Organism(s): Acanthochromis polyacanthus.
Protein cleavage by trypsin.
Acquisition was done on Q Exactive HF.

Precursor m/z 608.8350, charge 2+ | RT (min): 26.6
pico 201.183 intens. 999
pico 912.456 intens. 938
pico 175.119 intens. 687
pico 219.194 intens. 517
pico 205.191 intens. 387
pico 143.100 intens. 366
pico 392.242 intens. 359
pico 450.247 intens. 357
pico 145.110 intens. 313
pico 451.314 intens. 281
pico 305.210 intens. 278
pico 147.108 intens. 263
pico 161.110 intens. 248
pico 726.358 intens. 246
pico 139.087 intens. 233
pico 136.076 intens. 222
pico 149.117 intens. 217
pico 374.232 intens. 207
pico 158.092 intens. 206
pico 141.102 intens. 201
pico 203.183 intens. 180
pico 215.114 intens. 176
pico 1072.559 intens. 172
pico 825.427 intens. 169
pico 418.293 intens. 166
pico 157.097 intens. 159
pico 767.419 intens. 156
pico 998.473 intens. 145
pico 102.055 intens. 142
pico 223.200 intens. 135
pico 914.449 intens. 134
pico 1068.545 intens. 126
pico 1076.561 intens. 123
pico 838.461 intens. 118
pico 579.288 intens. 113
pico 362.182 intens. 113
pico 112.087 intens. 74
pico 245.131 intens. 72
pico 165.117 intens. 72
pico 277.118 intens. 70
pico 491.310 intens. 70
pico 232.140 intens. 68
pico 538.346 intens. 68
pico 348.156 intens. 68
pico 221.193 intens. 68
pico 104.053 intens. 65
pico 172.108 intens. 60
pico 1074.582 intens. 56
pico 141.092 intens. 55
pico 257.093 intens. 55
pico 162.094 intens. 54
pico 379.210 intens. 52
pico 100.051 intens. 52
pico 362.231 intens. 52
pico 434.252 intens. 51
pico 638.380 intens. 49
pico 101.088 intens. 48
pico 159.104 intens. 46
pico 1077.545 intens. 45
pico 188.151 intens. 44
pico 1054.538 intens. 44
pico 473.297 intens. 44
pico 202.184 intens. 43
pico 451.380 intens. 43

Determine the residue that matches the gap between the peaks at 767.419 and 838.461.
Difference 71.042, in line with alanine (A) (residue mass 71.037).

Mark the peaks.
175.119  y_1
392.242  b_1
450.247  y_4
305.210  cleaved tag
726.358  y_6
158.092  y_1-NH3
215.114  y_2-NH3
825.427  y_7
767.419  b_4
102.055  imm E
838.461  b_5
579.288  y_5
362.182  y_3-NH3
112.087  imm R-NH3
491.310  b_2
232.140  y_2
348.156  internal-FEA
379.210  y_3
638.380  b_3
473.297  b_2-H2O

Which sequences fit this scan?
[iTRAQ8plex]-SVFEAFGR
Confidence: confident, 99%

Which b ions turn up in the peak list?
b1, b2, b3, b4 and b5.

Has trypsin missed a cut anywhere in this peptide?
No missed sites.

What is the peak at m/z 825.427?
Peak m/z 825.427 -> y_7: the last 7 residues (VFEAFGR), charge 1+.

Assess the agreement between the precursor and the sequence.
We calculate m/z 608.8350, so the error is 0.0 ppm.